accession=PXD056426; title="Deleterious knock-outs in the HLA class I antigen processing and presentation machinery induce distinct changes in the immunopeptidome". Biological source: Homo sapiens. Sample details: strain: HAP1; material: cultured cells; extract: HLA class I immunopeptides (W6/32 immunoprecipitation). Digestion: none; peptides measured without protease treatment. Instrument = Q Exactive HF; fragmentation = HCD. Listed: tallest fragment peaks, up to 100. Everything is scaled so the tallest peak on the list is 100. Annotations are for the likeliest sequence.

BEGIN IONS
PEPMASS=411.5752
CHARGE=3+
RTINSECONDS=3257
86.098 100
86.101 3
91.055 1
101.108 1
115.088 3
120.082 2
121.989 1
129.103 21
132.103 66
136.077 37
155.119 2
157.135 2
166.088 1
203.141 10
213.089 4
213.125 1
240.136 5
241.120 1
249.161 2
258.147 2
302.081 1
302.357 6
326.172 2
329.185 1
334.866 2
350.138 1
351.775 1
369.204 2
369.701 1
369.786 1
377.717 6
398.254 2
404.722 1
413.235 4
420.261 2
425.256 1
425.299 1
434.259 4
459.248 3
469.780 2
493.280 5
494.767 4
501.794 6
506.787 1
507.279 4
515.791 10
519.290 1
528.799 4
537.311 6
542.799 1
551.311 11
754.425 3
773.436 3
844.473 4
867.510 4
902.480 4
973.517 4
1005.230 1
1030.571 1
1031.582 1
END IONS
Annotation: y1 at 132.103, y2 at 203.141, b2 at 258.147, b6 at 754.425, b6++ at 377.717, b7 at 867.510, b7++ at 434.259, b8 at 1030.571, b8++ at 515.791, b9++ at 551.311, b2-H2O at 240.136, b2-NH3 at 241.120, b6-NH3++ at 369.204, b7-H2O++ at 425.256, b8-H2O++ at 506.787, b8-NH3++ at 507.279, b9-NH3++ at 542.799, a1 at 101.108, internal-PD at 213.089, internal-PDL at 326.172, imm(L/I) at 86.098, imm(Y) at 136.077, b8 13C at 1031.582
Possible peptides:
#1 KEKRPDLYAL (confident, 99%)
PTMs: none
Elemental formula: C56H93N15O16
Precursor mass error: +9.2 ppm
Explained intensity: 71%
Source protein: THO complex subunit 2 (THOC2, Q8NI27)
Position in protein: 1156-1165
Species: Homo sapiens
Observed mass: 1231.704 Da
Order not fixed by the main ion series: K1-E2, K3-D6